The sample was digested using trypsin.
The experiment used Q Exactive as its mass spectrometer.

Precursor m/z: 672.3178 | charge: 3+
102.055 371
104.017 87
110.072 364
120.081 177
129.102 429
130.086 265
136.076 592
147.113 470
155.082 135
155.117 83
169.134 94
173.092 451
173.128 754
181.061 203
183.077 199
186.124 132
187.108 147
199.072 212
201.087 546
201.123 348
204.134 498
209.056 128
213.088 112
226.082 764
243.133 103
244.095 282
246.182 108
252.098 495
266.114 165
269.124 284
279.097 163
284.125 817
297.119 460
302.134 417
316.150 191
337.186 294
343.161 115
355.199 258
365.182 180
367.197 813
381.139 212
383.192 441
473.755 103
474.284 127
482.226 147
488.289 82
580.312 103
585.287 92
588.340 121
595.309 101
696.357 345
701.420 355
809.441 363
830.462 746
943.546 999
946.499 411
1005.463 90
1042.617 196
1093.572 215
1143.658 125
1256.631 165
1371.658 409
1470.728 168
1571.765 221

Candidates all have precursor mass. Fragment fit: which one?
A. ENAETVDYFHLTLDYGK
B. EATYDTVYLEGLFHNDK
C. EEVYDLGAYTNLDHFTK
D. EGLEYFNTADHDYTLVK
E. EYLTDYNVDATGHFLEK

Option A, ENAETVDYFHLTLDYGK.

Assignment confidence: 0.99
Fragment ions:
m/z 147.113: y1
m/z 204.134: y2
m/z 367.197: y3
m/z 482.226: y4
m/z 595.309: y5
m/z 696.357: y6
m/z 809.441: y7
m/z 946.499: y8
m/z 473.755: y8++
m/z 1093.572: y9
m/z 1256.631: y10
m/z 1371.658: y11
m/z 1470.728: y12
m/z 1571.765: y13
m/z 244.095: b2
m/z 129.102: y1-H2O
m/z 130.086: y1-NH3
m/z 186.124: y2-H2O
m/z 187.108: y2-NH3
m/z 226.082: b2-H2O
m/z 297.119: b3-H2O
m/z 102.055: a1
m/z 173.092: internal-AE-CO
m/z 173.128: internal-TV-CO
m/z 183.077: internal-AE-H2O
m/z 201.087: internal-AE
m/z 201.123: internal-TV
m/z 279.097: internal-DY
m/z 284.125: internal-AET-H2O
m/z 302.134: internal-AET
m/z 316.150: internal-TVD
m/z 110.072: immonium H
m/z 120.081: immonium F
m/z 136.076: immonium Y